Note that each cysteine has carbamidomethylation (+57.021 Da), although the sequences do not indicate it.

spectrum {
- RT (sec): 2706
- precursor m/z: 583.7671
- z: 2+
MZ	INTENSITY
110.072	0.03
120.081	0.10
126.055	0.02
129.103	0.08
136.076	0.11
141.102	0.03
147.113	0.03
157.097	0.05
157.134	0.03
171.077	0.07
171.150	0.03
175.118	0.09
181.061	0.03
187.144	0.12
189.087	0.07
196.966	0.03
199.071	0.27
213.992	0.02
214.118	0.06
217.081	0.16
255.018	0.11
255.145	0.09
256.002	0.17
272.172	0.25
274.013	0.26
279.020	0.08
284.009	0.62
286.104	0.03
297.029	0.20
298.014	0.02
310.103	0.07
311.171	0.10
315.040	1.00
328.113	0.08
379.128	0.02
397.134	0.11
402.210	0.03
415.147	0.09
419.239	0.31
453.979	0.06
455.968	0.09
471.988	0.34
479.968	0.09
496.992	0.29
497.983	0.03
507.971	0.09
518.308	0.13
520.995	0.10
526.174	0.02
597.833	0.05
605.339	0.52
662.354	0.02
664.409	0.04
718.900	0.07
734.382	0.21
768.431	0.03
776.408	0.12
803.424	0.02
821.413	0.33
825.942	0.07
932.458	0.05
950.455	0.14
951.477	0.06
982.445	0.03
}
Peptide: ESESESVFPR
Posterior probability: 99%
Formula: C49H75N13O20
Theoretical neutral mass: 1165.5251 Da
Error: -4.7 ppm
Cleavages seen: 8 of 9
Protein: EEF1A lysine methyltransferase 3 (EEF1AKMT3, Q96AZ1)
Location: 9-18
Species: Homo sapiens
Observed mass: 1165.520 Da
Residues whose order the peaks leave open: E1-S2
Fragment annotation:
mz,ion
175.118,y1
272.172,y2
419.239,y3
518.308,y4
605.339,y5
734.382,y6
821.413,y7
950.455,y8
217.081,b2
255.145,y2-NH3
402.210,y3-NH3
199.071,b2-H2O
328.113,b3-H2O
415.147,b4-H2O
189.087,a2
120.081,imm(F)

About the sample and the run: The sample under study is from Homo sapiens. Frag. method: HCD.